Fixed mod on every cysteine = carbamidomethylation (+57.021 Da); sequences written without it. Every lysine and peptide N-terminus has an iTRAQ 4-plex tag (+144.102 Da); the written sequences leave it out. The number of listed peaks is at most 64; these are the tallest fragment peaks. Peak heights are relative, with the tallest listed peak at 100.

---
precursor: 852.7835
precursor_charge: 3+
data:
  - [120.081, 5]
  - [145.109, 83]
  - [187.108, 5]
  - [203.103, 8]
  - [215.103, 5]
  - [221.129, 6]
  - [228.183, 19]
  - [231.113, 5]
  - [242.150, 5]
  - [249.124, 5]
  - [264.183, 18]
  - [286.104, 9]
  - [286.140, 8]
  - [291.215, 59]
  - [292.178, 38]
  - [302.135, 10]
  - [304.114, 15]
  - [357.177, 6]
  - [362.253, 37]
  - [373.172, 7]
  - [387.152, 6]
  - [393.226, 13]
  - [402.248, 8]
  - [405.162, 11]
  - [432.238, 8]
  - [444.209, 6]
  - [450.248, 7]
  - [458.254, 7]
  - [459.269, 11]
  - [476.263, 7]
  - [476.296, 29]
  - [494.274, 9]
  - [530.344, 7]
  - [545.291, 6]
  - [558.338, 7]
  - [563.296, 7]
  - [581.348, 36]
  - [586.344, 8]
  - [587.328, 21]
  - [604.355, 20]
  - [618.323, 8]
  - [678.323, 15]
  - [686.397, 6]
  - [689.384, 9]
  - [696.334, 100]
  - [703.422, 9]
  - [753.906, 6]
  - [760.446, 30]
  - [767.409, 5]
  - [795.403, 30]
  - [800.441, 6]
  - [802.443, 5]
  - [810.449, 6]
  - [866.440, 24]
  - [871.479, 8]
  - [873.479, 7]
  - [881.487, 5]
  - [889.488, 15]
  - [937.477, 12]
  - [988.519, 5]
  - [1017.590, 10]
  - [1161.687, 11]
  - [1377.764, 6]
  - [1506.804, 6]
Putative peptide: FTTSDVAAIETDKEGVQNAK
ID confidence: firm
Other possibilities: none
PTMs: only the fixed ones; Theoretical neutral mass: 2555.3444 Da; Error: -6.2 ppm; Explained intensity: 88%; Bond coverage: 17 of 19; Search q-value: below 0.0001; From protein: Hexokinase-1 (Hk1, P17710); Location: 390-409; Protein's organism: Mus musculus; Observed mass: 2555.329 Da; Stretches of unproven order: S4-D5, T11-D12
Fragment ions: {"291.215": "y1 +K", "362.253": "y2 +A", "476.296": "y3 +N", "604.355": "y4 +Q", "703.422": "y5 +V", "760.446": "y6 +G", "889.488": "y7 +E", "1161.687": "y8 +K", "581.348": "y8++", "1377.764": "y10 +TD", "689.384": "y10++", "1506.804": "y11 +E", "753.906": "y11++", "810.449": "y12++ +I", "881.487": "y14++ +AA", "292.178": "b1 +F", "393.226": "b2 +T", "494.274": "b3 +T", "696.334": "b5 +SD", "795.403": "b6 +V", "866.440": "b7 +A", "937.477": "b8 +A", "459.269": "y3-NH3", "586.344": "y4-H2O", "587.328": "y4-NH3", "686.397": "y5-NH3", "871.479": "y7-H2O", "476.263": "b3-H2O", "563.296": "b4-H2O", "678.323": "b5-H2O", "264.183": "a1", "767.409": "a6", "187.108": "int(DV-CO)", "203.103": "int(TT)", "215.103": "int(DV)", "242.150": "int(VAA)", "286.104": "int(TSD-H2O)", "286.140": "int(DVA)", "302.135": "int(SDV)", "304.114": "int(TSD)", "357.177": "int(DVAA)", "373.172": "int(SDVA)", "402.248": "int(KE)", "405.162": "int(TTSD)", "558.338": "int(KEGV)", "618.323": "int(ETDK)", "120.081": "immonium F", "145.109": "cleaved tag"}

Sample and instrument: Sample origin: Mus musculus. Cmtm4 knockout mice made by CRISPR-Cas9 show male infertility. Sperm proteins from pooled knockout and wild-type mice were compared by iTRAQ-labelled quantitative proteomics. Experimental condition: material: sperm; itraq mix: Cmtm4 knockout and wild type. The protease here was trypsin. Instrument: Q Exactive.